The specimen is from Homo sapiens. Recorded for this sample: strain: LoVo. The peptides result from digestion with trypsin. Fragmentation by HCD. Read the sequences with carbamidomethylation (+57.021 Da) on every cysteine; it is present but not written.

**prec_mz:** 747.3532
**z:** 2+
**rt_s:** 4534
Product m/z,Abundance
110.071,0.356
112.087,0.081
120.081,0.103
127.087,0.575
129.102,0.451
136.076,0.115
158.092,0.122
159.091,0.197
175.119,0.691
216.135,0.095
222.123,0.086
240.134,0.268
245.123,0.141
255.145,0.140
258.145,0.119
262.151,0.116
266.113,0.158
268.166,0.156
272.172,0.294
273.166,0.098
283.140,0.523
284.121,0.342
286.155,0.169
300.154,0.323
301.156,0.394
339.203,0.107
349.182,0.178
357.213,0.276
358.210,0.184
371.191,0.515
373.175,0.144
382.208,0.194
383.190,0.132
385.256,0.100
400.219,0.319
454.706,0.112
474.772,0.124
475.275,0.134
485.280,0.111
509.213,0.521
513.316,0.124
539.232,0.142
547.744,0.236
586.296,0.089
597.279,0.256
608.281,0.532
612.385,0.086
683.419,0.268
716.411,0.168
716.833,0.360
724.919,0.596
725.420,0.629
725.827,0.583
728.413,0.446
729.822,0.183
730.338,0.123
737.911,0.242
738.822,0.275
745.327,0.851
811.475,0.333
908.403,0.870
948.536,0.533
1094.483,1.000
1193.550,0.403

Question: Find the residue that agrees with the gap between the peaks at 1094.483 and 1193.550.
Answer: The gap is 99.067, which matches valine (V), residue mass 99.068.

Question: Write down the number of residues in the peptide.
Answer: Peptide length = 11 residues.

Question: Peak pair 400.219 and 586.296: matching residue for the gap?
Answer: The interval measures 186.077 and matches tryptophan (W), residue mass 186.079.

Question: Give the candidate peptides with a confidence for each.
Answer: [+43.0058]-EKVWYHVCSSR - very strong

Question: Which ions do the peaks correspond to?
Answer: 175.119 y1, 262.151 y2, 349.182 y3, 509.213 y4, 608.281 y5, 373.175 y6 2+, 908.403 y7, 454.706 y7 2+, 1094.483 y8, 547.744 y8 2+, 1193.550 y9, 597.279 y9 2+, 400.219 b3, 586.296 b4, 158.092 y1-NH3, 245.123 y2-NH3, 539.232 y8-NH3 2+, 283.140 b2-H2O, 284.121 b2-NH3, 382.208 b3-H2O, 383.190 b3-NH3, 286.155 internal-VW, 110.071 immonium H, 112.087 immonium R-NH3, 136.076 immonium Y, 159.091 immonium W

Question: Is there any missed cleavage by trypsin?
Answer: It contains 1, located after K2.

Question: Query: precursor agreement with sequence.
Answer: The m/z should be 747.3513 in theory, so the error is +2.5 ppm.

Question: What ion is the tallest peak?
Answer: The ion y8 accounts for m/z 1094.483: the last 8 residues (WYHVCSSR), charge 1+.

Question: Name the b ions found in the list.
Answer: b3 and b4.